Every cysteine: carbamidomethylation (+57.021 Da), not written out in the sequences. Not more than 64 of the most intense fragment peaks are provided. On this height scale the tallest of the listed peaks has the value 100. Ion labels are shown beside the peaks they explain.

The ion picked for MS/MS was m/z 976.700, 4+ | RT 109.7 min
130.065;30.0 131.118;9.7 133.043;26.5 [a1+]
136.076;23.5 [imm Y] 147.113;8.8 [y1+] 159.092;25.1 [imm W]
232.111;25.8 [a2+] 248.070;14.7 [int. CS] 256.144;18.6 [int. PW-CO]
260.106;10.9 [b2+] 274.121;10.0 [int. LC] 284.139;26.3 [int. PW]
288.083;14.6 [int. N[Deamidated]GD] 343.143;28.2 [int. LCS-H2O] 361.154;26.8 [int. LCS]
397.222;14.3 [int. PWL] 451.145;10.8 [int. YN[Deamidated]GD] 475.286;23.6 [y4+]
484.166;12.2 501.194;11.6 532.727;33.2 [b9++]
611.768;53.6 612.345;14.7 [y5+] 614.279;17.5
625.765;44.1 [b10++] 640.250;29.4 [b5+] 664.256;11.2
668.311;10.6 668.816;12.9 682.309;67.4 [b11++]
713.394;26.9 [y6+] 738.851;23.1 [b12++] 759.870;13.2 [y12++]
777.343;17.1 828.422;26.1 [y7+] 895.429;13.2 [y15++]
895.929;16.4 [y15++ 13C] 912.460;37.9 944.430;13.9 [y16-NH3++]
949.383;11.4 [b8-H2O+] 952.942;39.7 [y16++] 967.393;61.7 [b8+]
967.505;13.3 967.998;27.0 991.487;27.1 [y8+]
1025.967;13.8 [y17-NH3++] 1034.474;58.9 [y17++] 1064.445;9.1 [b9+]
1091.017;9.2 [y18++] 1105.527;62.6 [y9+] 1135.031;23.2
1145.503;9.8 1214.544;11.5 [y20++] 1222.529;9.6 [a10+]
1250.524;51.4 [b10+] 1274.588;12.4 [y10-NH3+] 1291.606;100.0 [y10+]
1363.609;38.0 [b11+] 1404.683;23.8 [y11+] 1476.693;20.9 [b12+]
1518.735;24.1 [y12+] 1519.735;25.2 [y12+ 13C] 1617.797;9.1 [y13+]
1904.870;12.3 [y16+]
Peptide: CVDQHPTEPWLLCSLYN[Deamidated]GDVNIWNYDTHSQIK
Assignment confidence: firm
Molecular formula: C173H251N45O55S2; Protein's organism: Trichoplusia ni; Stretches of unproven order: C1-V2, D3-H5, P6-E8, C13-S14, G18-D19, S29-I31

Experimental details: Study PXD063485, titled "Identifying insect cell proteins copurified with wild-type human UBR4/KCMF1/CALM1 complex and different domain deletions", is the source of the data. Species sampled: Trichoplusia ni. Sample details: strain: High Five cells; material: purified recombinant human UBR4/KCMF1/CALM1 complex with copurified insect proteins; extract: HisTrap affinity and size-exclusion purification. The proteins had been digested by trypsin. Setup: Orbitrap Exploris 480, HCD.